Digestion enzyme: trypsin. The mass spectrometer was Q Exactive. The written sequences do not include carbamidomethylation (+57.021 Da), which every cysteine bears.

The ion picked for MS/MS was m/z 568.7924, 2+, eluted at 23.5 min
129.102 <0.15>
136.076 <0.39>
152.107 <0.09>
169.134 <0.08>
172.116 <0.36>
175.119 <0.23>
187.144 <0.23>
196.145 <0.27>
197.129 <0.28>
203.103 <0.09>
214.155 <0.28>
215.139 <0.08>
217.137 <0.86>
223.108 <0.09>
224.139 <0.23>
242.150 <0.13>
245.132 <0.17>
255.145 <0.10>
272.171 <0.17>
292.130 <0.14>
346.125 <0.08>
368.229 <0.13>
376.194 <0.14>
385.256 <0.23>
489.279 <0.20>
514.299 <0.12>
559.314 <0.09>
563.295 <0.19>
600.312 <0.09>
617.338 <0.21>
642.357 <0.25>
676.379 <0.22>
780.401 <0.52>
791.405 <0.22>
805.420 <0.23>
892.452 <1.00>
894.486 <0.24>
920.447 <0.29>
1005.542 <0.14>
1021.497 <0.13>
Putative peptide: MLSYQEPLR, 98%
Modifications: none | Formula: C50H81N13O15S | Monoisotopic mass: 1135.5696 Da | Share of listed intensity explained: 42% | Bond coverage: 7 of 8 | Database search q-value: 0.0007 | Precursor neutral mass: 1135.570 Da | Order not shown by the fragments: P7-L8
Identified fragments:
y1	175.119
y3	385.256
y4	514.299
y5	642.357
y6	805.420
y7	892.452
y8	1005.542
b2	245.132
y3-NH3	368.229
a2	217.137
YQ internal	292.130
imm Y	136.076